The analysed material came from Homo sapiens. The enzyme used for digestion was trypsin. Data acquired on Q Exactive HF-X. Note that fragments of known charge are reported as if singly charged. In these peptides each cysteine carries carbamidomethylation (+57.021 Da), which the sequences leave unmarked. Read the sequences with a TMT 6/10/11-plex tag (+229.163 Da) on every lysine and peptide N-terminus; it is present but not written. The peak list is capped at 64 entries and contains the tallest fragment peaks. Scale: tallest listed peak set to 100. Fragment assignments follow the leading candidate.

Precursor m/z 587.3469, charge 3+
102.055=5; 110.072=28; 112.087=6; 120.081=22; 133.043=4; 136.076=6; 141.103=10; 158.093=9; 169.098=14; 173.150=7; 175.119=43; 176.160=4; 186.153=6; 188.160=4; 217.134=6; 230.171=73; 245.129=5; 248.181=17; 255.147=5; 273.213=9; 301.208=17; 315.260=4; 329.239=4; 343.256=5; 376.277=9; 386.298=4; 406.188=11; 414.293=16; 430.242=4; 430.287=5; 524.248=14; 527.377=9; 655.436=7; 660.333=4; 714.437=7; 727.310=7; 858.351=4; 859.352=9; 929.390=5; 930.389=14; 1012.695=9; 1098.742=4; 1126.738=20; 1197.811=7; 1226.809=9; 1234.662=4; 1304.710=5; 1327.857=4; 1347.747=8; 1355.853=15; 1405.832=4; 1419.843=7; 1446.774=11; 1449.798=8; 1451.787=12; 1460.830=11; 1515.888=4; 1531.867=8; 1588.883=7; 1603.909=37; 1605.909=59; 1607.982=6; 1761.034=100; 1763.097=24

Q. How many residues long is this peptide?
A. A total of 11 residues.

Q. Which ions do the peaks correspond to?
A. [(102.055, "imm E"), (112.087, "imm R-NH3"), (133.043, "imm C(cam)"), (158.093, "y1-NH3"), (175.119, "y1"), (230.171, "intact tag"), (273.213, "a1"), (301.208, "b1"), (386.298, "a2"), (406.188, "y3"), (414.293, "b2"), (527.377, "b3"), (655.436, "b4"), (1012.695, "b5"), (1098.742, "a6"), (1126.738, "b6")]

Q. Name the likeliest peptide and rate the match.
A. ALLQKNVECAR - confident, 99%

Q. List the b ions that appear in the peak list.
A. b1, b2, b3, b4, b5 and b6.

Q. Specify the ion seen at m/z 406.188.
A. What appears at m/z 406.188 is y3, namely the last 3 residues (CAR), charge 1+.

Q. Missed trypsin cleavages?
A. The chain stayed uncut after K5, which makes 1.

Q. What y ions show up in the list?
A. y1 and y3.